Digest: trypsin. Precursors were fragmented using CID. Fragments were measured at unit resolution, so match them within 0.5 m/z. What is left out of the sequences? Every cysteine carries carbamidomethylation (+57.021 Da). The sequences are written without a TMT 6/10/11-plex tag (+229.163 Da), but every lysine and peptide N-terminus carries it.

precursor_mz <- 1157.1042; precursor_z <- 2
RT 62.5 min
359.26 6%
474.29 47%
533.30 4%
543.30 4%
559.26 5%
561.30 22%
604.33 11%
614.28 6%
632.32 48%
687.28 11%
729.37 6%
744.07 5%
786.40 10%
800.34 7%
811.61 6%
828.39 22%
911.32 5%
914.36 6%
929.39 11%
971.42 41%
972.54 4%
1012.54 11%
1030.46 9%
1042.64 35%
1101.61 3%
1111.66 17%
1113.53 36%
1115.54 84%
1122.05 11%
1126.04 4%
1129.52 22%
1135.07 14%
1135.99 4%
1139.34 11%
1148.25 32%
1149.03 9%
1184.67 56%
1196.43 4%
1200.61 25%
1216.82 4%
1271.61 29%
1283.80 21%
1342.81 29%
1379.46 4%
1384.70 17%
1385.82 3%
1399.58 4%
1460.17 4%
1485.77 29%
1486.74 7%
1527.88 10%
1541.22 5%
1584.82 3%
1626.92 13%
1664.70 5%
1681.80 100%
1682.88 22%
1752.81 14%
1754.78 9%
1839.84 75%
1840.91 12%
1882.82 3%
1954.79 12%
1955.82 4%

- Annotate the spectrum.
  m/z 559.26: y4
m/z 687.28: y5 +Q
m/z 786.40: y6 +V
m/z 914.36: y7 +Q
m/z 971.42: y8 +G
m/z 1042.64: y9 +A
m/z 1113.53: y10 +A
m/z 1184.67: y11 +A
m/z 1283.80: y12 +V
m/z 1384.70: y13 +T
m/z 1485.77: y14 +T
m/z 1584.82: y15 +V
m/z 1681.80: y16 +P
m/z 1752.81: y17 +A
m/z 1839.84: y18 +S
m/z 1954.79: y19 +D
m/z 359.26: b1 +E
m/z 474.29: b2 +D
m/z 561.30: b3 +S
m/z 632.32: b4 +A
m/z 729.37: b5 +P
m/z 828.39: b6 +V
m/z 929.39: b7 +T
m/z 1030.46: b8 +T
m/z 1129.52: b9 +V
m/z 1200.61: b10 +A
m/z 1271.61: b11 +A
m/z 1342.81: b12 +A
m/z 1399.58: b13 +G
m/z 1527.88: b14 +Q
m/z 1626.92: b15 +V
m/z 1754.78: b16 +Q
m/z 1882.82: b17 +Q
m/z 543.30: b3-H2O
m/z 614.28: b4-H2O
m/z 911.32: b7-H2O
m/z 1012.54: b8-H2O
m/z 1111.66: b9-H2O
m/z 533.30: a3
m/z 604.33: a4
m/z 800.34: a6
m/z 1101.61: a9
m/z 1148.25: precursor-H2O++
m/z 972.54: y8 isotope
m/z 1385.82: y13 isotope
m/z 1486.74: y14 isotope
m/z 1682.88: y16 isotope
m/z 1840.91: y18 isotope
m/z 1955.82: y19 isotope

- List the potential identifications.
  - EDSAPVTTVAAAGQVQQQQR (very strong)

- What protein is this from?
  Protein phosphatase 1 regulatory subunit 14C (Ppp1r14c, Q8R4S0), residues 45 to 64.